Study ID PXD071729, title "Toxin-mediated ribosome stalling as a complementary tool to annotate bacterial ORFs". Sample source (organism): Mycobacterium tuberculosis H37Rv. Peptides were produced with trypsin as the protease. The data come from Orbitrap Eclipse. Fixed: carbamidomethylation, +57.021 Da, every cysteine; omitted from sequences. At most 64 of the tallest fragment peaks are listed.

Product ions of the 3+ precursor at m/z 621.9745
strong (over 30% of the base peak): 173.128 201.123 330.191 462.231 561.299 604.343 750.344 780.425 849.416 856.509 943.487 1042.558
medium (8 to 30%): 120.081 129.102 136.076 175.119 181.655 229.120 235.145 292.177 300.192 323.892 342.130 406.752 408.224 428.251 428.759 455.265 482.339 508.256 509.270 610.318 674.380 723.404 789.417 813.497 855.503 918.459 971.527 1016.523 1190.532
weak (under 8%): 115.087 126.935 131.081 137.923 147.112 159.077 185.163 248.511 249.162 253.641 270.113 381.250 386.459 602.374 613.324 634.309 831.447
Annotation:
175.119 → y1 +R
462.231 → y4 +ASE
561.299 → y5 +V
674.380 → y6 +I
789.417 → y7 +D
918.459 → y8 +E
508.256 → y9++ +P
750.344 → b6
849.416 → b7 +V
1190.532 → b10 +PED
249.162 → a2
342.130 → internal-PED
136.076 → Imm-Y
Peptide: YLSRDDVPEDIVASER (very strong)
PTMs: none
Formula: C79H126N22O30
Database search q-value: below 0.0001
Residues the ladder does not order: Y1-D6, A13-E15